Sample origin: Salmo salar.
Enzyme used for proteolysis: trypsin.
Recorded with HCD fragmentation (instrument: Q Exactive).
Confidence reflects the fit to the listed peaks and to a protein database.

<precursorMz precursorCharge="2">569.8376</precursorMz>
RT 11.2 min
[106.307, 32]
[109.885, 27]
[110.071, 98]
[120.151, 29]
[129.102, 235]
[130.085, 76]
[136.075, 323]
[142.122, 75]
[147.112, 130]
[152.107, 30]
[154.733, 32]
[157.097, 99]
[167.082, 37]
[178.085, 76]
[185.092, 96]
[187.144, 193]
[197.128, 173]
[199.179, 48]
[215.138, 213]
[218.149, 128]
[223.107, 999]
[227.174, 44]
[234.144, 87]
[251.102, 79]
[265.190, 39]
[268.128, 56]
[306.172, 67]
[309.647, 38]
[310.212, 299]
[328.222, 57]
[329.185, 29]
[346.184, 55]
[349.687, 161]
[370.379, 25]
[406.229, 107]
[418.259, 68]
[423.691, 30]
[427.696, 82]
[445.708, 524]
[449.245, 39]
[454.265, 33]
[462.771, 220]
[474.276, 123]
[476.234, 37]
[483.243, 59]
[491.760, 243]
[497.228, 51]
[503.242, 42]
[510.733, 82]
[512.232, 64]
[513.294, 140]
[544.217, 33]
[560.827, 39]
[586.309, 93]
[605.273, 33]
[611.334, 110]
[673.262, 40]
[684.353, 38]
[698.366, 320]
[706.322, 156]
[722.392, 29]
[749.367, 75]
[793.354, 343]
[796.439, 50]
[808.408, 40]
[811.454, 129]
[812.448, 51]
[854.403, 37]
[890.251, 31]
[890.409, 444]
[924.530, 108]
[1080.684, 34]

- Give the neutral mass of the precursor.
  1137.661 Da, where the mass equals 2 times (m/z − 1.00728).

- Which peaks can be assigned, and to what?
  y1 +K 147.112
y4 +GNR 474.276
y5 +H 611.334
y5(2+) 306.172
y6 +S 698.366
y6(2+) 349.687
y7 +I 811.454
y7(2+) 406.229
y8 +L 924.530
y8(2+) 462.771
y9(2+) +T 513.294
b2 +IT 215.138
b3 +L 328.222
y1-H2O 129.102
y1-NH3 130.085
b2-H2O 197.128
b3-H2O 310.212
a2 187.144
parent-H2O(2+) 560.827
Imm-H 110.071

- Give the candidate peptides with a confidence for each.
  ITLISHGNRK
Confidence in the match: 99%
Probable co-eluting peptide: SYPSTEEEAK, charge 2, m/z 570.75; its peaks: y2 218.149, b2 251.102, y4 476.234, y5 605.273, y6 706.322, y7 793.354, y8 890.409